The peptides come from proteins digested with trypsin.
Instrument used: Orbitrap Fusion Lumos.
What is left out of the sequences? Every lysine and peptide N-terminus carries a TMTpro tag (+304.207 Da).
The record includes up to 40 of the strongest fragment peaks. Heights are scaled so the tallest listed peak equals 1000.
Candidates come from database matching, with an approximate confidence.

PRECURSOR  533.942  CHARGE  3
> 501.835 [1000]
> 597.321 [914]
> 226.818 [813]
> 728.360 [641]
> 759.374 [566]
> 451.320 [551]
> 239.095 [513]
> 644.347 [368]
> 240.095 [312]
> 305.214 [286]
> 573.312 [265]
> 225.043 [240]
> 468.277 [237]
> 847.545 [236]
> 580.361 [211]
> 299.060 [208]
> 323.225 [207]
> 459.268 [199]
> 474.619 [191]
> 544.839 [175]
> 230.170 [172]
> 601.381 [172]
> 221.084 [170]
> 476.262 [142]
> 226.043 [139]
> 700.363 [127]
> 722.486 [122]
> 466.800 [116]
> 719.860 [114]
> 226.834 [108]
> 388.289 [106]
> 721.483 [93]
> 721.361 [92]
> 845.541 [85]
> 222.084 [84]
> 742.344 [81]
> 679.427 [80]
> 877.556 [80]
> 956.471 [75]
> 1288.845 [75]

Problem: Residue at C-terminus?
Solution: R = arginine.

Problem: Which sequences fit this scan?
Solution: YEMIDANGNLR
Certainty: 99%

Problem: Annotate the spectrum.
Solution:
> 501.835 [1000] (?)
> 597.321 [914] (b2)
> 226.818 [813] (?)
> 728.360 [641] (b3)
> 759.374 [566] (y7)
> 451.320 [551] (?)
> 239.095 [513] (?)
> 644.347 [368] (y6)
> 240.095 [312] (?)
> 305.214 [286] (intact tag)
> 573.312 [265] (y5)
> 225.043 [240] (?)
> 468.277 [237] (b1)
> 847.545 [236] (?)
> 580.361 [211] (?)
> 299.060 [208] (?)
> 323.225 [207] (?)
> 459.268 [199] (y4)
> 474.619 [191] (?)
> 544.839 [175] (?)
> 230.170 [172] (?)
> 601.381 [172] (?)
> 221.084 [170] (?)
> 476.262 [142] (?)
> 226.043 [139] (?)
> 700.363 [127] (a3)
> 722.486 [122] (?)
> 466.800 [116] (?)
> 719.860 [114] (?)
> 226.834 [108] (?)
> 388.289 [106] (?)
> 721.483 [93] (?)
> 721.361 [92] (?)
> 845.541 [85] (?)
> 222.084 [84] (?)
> 742.344 [81] (y7-NH3)
> 679.427 [80] (?)
> 877.556 [80] (?)
> 956.471 [75] (b5)
> 1288.845 [75] (?)